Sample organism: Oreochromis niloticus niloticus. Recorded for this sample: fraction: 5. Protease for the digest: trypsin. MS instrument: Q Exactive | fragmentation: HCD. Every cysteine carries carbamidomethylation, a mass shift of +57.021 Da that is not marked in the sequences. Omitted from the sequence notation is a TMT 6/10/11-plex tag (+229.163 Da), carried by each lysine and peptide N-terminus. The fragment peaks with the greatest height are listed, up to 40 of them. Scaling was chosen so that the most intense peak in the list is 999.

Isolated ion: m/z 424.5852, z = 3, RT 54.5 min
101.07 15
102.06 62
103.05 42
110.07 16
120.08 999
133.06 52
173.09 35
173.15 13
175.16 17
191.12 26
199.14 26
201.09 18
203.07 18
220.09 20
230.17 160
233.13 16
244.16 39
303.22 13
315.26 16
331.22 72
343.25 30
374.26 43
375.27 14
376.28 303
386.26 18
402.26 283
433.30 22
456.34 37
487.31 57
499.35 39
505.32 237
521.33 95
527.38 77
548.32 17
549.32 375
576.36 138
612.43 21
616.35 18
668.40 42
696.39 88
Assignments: {"immonium E": 102.06, "immonium F": 120.08, "internal AE-28": 173.09, "internal AE": 201.09, "intact tag": 230.17, "y2-18(2+)": 244.16, "a1": 303.22, "b1": 331.22, "a2": 374.26, "y1": 376.28, "b2": 402.26, "y2-18": 487.31, "y2": 505.32, "a3": 521.33, "b3": 549.32, "y3": 576.36, "a4": 668.40, "b4": 696.39}
Match: TAFFAEK
Match confidence: 0.98
Modified residues: only the fixed ones
Elemental formula: C55[13C]8H96N10[15N]2O15
Error: +0.8 ppm
Matched intensity: 84%
Source protein: Annexin (ANXA1, A0A669D2R2)
Organism: Oreochromis niloticus
Order taken from the database: none